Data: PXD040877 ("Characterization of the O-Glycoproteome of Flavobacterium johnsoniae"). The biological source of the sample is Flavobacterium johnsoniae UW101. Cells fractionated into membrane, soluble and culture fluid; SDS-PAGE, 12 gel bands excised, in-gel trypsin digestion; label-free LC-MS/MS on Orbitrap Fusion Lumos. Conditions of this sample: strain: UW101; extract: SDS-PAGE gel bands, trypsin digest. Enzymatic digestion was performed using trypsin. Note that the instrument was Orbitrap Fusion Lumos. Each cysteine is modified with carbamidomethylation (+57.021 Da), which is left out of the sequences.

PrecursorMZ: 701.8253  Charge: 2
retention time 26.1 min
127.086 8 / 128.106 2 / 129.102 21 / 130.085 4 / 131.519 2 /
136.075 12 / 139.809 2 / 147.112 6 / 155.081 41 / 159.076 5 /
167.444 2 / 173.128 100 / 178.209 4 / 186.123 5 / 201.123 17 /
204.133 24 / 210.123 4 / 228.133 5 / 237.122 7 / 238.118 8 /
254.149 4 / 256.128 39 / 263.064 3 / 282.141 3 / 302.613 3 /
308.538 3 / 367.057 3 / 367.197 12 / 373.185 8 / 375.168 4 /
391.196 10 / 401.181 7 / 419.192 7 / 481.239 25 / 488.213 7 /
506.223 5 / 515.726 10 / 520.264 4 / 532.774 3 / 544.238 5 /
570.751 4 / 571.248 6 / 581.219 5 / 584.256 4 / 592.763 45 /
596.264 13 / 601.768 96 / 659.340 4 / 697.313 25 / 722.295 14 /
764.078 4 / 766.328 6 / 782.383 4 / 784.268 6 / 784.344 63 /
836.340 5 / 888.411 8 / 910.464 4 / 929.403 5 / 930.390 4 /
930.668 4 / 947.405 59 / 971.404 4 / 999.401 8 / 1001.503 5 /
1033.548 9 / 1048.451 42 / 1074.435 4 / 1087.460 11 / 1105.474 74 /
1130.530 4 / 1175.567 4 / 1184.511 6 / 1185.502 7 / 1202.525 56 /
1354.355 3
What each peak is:
- 147.112: y1
- 204.133: y2
- 367.197: y3
- 481.239: y4
- 596.264: y5
- 697.313: y6
- 784.344: y7
- 947.405: y8
- 1048.451: y9
- 1105.474: y10
- 1202.525: y11
- 601.768: y11^2
- 201.123: b2
- 129.102: y1-H2O
- 130.085: y1-NH3
- 186.123: y2-H2O
- 766.328: y7-H2O
- 929.403: y8-H2O
- 515.726: y9-H2O^2
- 1087.460: y10-H2O
- 544.238: y10-H2O^2
- 1184.511: y11-H2O
- 1185.502: y11-NH3
- 592.763: y11-H2O^2
- 173.128: a2
- 127.086: int. PG-CO
- 155.081: int. PG
- 159.076: int. GT
- 238.118: int. PGT-H2O
- 254.149: int. VPG
- 256.128: int. PGT
- 419.192: int. PGTY
- 506.223: int. PGTYS
- 136.075: Imm-Y
Ranking:
- TVPGTYSTDNYGK | 99%
Molecular formula: C61H91N15O23; Calculated mass: 1401.6412 Da; Intensity explained: 81%; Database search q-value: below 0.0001; Species: Flavobacterium johnsoniae; Measured neutral mass: 1401.636 Da